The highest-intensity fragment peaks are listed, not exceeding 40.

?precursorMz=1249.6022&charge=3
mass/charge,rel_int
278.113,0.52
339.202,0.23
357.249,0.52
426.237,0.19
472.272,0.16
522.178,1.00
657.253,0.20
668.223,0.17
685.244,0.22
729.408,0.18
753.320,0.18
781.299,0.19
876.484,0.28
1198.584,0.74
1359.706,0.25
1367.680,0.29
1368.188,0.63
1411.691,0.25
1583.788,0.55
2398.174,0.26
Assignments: 357.25 [y3] | 472.27 [y4] | 729.41 [y6] | 876.48 [y7] | 1583.79 [y13] | 1198.58 [y20 2+] | 1367.68 [y23 2+] | 278.11 [b2] | 522.18 [b4] | 685.24 [b5] | 657.25 [a5] | 339.20 [int(PLQ)] | 1368.19 [y23 2+ isotope]
Rank 1: (cam)-GYEDYLQSPLQPLMDNLESQTYEVFEKDPIK
Match probability: 35%
Close rivals: none
Observed mass: 3745.785 Da

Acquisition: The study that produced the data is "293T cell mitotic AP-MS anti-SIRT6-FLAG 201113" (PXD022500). Organism of origin: Homo sapiens. Paclitaxel-arrested 293T cells lysed, anti-FLAG immunoprecipitation, SDS-PAGE, in-gel tryptic digestion; nano-LC C18 120 min gradient, Q Exactive HF-X DDA, ion trap CID MS/MS; Sequest HT/Proteome Discoverer and SAINT scoring. The sample: strain: HEK293T; material: cells; treatment: paclitaxel (mitotic arrest); time: mitosis; medium: DMEM with 10% fetal bovine serum; extract: anti-FLAG immunoprecipitation, in-gel digest. The digesting enzyme was trypsin. Tandem mass spectra were obtained by HCD.